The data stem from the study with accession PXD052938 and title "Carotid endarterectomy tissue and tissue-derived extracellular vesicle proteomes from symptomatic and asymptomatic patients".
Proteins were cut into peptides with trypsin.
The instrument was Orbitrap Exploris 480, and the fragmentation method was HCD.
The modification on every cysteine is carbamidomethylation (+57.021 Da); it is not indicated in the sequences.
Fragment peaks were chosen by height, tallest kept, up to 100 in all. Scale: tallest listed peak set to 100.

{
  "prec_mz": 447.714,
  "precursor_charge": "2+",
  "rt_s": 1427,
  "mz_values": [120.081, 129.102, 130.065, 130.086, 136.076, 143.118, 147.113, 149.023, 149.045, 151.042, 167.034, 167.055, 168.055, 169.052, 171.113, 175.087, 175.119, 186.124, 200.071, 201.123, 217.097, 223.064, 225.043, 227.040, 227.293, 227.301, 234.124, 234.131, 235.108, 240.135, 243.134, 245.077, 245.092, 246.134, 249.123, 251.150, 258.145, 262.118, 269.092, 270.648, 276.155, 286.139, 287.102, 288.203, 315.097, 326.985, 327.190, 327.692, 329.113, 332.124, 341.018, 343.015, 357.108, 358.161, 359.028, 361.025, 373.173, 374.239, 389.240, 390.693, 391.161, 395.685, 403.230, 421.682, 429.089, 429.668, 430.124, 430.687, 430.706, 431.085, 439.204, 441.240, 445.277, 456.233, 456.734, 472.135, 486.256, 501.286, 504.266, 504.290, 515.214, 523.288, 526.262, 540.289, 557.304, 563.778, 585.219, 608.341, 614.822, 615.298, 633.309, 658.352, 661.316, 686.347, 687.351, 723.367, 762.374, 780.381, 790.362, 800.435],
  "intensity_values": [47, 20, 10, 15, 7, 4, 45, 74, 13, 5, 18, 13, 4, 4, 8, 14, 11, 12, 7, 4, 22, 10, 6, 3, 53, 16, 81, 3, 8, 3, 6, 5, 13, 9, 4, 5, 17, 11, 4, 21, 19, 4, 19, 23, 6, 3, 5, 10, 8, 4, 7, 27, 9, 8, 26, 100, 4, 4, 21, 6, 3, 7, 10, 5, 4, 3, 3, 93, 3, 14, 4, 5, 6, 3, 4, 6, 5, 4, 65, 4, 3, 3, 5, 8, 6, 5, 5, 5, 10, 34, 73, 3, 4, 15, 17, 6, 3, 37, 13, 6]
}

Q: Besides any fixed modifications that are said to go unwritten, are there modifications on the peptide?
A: No, there is none to report.

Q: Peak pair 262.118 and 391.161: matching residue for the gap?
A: They sit 129.043 apart, and that matches glutamate (E) (residue mass 129.043).

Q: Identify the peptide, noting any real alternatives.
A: NFEDLEK (firm)

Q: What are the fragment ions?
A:
mz,ion
147.113,y1
276.155,y2
389.240,y3
504.266,y4
633.309,y5
780.381,y6
390.693,y6++
262.118,b2
391.161,b3
129.102,y1-H2O
130.086,y1-NH3
258.145,y2-H2O
486.256,y4-H2O
615.298,y5-H2O
762.374,y6-H2O
245.092,b2-NH3
234.124,a2
439.204,p-NH3++
358.161,int EDL
120.081,immonium F
Likely interfering peptide: RTLEGELHDLR, 3+, precursor 446.91. Ions: y1 175.119, y2 288.203, y3 403.230, y4 540.289, b5 557.304, b6 686.347